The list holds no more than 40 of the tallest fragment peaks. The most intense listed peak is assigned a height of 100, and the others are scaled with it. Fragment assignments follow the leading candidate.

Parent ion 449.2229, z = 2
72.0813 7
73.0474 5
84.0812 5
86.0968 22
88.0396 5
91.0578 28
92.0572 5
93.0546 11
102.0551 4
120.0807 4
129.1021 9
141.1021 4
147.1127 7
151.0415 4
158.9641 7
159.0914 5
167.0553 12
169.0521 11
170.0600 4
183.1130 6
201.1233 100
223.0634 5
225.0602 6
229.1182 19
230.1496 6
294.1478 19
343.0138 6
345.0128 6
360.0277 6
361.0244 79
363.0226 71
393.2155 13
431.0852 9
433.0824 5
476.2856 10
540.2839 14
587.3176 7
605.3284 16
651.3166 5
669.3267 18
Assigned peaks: 147.1127 -> y1, 294.1478 -> y2, 393.2155 -> y3, 540.2839 -> y4, 669.3267 -> y5, 229.1182 -> b2, 129.1021 -> y1-H2O, 230.1496 -> y2-CH4SO, 476.2856 -> y4-CH4SO, 605.3284 -> y5-CH4SO, 651.3166 -> y5-H2O, 88.0396 -> a1, 201.1233 -> a2, 72.0813 -> imm. V, 84.0812 -> imm. K-NH3, 86.0968 -> imm. L/I, 102.0551 -> imm. E, 120.0807 -> imm. F
Top candidate: DLEFVM[Oxidation]K
Chance of being right: 99%
Alternative assignments: nothing close
PTMs: oxidation on M6
Elemental formula: C40H64N8O13S
Calculated mass: 896.4314 Da
Mass error: -0.1 ppm
Explained intensity: 48%
Cleavages seen: 5 of 6
From protein: histidine kinase (NVIE_026350, A0A060HK76)
Residues: 635-641
Taxon: Nitrososphaera viennensis
Neutral mass: 896.431 Da
Order not fixed by the main ion series: D1-L2

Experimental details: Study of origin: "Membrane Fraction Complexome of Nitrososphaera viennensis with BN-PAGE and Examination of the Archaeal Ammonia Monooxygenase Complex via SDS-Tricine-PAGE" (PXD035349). Sample: Nitrososphaera viennensis EN76. Sample details: strain: EN76; material: membrane fraction; medium: freshwater medium with ammonium chloride and pyruvate; setting: continuous bioreactor culture; extract: n-dodecyl-beta-D-maltoside solubilised membrane proteins, gel bands. enzyme=trypsin. The instrument used was Q Exactive HF. Multiply charged fragments may be listed at their singly charged m/z, since the data were charge-deconvoluted.